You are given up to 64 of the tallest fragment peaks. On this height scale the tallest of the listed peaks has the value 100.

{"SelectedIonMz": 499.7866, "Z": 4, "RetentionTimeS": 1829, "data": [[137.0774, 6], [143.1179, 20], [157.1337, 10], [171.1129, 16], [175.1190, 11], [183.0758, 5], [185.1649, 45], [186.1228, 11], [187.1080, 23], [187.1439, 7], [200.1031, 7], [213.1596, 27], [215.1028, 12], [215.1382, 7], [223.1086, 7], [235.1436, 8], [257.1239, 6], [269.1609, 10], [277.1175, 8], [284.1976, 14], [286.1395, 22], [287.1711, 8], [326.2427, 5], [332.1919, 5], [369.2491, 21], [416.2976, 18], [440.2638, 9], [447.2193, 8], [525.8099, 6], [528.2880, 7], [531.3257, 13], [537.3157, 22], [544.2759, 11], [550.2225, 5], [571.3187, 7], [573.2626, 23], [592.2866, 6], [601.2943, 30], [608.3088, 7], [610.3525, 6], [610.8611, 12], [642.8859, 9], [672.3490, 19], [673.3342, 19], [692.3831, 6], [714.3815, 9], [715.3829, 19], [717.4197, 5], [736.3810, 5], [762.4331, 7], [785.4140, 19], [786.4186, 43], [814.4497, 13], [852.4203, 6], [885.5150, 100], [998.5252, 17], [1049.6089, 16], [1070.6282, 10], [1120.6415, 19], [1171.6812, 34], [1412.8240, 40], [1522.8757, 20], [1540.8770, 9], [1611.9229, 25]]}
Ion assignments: 175.1190 (y1 +R), 416.2976 (y3 +KL), 531.3257 (y4 +N(deam)), 717.4197 (y6 +SV), 885.5150 (y8 +PA), 1070.6282 (y10 +GK), 1171.6812 (y11 +T), 642.8859 (y12^2 +I), 1412.8240 (y14 +GA), 1540.8770 (y15 +Q), 1611.9229 (y16 +A), 171.1129 (b2 +VA), 286.1395 (b3 +D), 1522.8757 (y15-H2O), 762.4331 (y15-NH3^2), 143.1179 (a2), 257.1239 (int. AQG), 269.1609 (int. TGK-H2O), 287.1711 (int. TGK)
Best candidate: VADVAQGAITGKPASVN(deam)KLR - 99%
Modified residues: deamidation on N17 | Elemental formula: C86H150N26O28 | Monoisotopic mass: 1995.1113 Da | Precursor error: +3.0 ppm | Backbone bonds with an ion: 13 of 19 | Protein: General stress protein FMN-binding split barrel domain-containing protein (SMACR_00802, A0A8S8ZZU6) | Residues: 229-248 | Taxon: Sordaria macrospora | Precursor neutral mass: 1995.117 Da | Residues the ladder does not order: V1-A2, G7-A8, G11-K12, P13-A14, S15-V16, K18-L19

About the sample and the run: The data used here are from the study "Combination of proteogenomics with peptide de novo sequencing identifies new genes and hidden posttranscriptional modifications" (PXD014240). Sample origin: Sordaria macrospora. Sample conditions: strain: R19027 (wild type); genotype: wild type; genome: PRJNA391581; material: mycelium; time: 7 days; medium: BMM liquid medium; method: trypsin digestion, pH 8. Protease: trypsin.